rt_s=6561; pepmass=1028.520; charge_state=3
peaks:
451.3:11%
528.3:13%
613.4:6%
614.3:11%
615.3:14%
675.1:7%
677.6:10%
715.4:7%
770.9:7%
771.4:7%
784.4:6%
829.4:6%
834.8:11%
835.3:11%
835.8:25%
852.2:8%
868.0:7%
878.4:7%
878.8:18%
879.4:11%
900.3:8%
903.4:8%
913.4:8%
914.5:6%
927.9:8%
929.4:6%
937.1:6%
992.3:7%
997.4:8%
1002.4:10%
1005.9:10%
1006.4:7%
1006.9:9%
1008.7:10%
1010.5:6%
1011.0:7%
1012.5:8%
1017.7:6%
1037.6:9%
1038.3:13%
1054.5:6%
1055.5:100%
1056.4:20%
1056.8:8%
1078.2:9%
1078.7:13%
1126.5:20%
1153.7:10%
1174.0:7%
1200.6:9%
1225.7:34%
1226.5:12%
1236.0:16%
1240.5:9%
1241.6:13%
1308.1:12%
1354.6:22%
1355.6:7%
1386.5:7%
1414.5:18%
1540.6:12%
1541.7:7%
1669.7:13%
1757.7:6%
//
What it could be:
  (+304.21)-FYPSDIVVEWESSGQPENTYK(+304.21) - 0.99
Mods: a TMTpro tag on the N-terminus and a TMTpro tag on K21; Elemental formula: C129[13C]14H209N27[15N]4O44; Theoretical neutral mass: 3082.5421 Da; Bond coverage: 13 of 20; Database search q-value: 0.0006; Measured neutral mass: 3082.538 Da; Cleavage: one end was not made by the enzyme; Order not fixed by the main ion series: F1-Y2, P3-V7, G14-Q15, P16-E17
Matched peaks: 451.3 (y_1) | 528.3 (y_6++) | 614.3 (y_2) | 615.3 (b_2) | 715.4 (y_3) | 770.9 (b_10++) | 829.4 (y_4) | 835.8 (b_11++) | 878.8 (b_12++) | 913.4 (b_13-H2O++) | 1005.9 (b_15-H2O++) | 1010.5 (b_6-NH3) | 1037.6 (y_6-H2O) | 1054.5 (b_16-H2O++) | 1055.5 (y_6) | 1056.4 (y_6 isotope) | 1126.5 (b_7) | 1225.7 (b_8) | 1226.5 (b_8 isotope) | 1236.0 (b_19++) | 1240.5 (y_8) | 1354.6 (b_9) | 1355.6 (b_9 isotope) | 1414.5 (y_10) | 1540.6 (b_10) | 1541.7 (b_10 isotope) | 1669.7 (b_11)

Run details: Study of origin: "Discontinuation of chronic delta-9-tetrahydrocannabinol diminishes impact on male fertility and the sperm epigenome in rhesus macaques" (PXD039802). The material is from Macaca mulatta. Experimental condition: run type: fraction series; material: seminal fluid; mixed conditions: pre-THC, moderate THC, heavy THC and post-discontinuation samples plus pooled reference. Peptides were generated by digestion with trypsin. Acquisition instrument: Orbitrap Fusion. Expect fragment mass errors of up to 0.5 m/z.